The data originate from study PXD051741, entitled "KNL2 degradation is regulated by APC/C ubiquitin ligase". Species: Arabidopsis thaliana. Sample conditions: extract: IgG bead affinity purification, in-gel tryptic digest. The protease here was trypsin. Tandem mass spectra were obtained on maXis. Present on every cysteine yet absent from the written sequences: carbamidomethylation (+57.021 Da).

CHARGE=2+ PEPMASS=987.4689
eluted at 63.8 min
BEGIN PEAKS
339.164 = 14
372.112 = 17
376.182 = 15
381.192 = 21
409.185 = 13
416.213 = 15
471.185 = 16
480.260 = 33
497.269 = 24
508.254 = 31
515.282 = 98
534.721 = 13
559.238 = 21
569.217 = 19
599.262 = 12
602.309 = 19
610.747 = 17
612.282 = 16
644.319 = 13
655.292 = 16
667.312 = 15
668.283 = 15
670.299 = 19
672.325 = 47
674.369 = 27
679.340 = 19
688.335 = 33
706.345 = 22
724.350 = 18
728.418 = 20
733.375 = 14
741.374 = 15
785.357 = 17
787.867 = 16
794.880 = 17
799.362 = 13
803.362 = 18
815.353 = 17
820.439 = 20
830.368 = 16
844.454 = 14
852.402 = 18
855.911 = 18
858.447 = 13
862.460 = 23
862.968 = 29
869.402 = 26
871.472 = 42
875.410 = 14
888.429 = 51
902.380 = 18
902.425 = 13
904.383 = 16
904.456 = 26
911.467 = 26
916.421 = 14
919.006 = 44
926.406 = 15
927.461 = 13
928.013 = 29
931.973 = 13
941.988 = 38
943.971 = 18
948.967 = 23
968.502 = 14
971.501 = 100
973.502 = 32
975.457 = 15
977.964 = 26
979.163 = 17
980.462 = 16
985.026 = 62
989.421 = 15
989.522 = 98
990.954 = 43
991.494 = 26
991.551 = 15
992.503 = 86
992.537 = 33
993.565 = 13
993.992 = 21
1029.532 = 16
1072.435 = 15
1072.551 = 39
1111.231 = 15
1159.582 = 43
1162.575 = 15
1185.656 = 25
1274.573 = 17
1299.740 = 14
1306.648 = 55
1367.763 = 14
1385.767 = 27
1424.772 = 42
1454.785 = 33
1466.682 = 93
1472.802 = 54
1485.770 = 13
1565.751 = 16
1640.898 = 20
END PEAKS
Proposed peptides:
1) GFGFVCFSTPEEAIDAVK (prob. 0.90)
Modified residues: only the fixed ones; Elemental formula: C90H132N20O28S; Calculated monoisotopic mass: 1972.9241 Da; Mass error: -0.4 ppm; Share of listed intensity explained: 19%; Bond coverage: 6 of 17; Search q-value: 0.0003; Neutral mass: 1972.923 Da
Fragment annotation:
m/z 971.501: y9
m/z 1072.551: y10
m/z 1159.582: y11
m/z 1306.648: y12
m/z 1466.682: y13
m/z 1565.751: y14
m/z 409.185: b4
m/z 508.254: b5
m/z 668.283: b6
m/z 815.353: b7
m/z 902.380: b8
m/z 381.192: a4
m/z 480.260: a5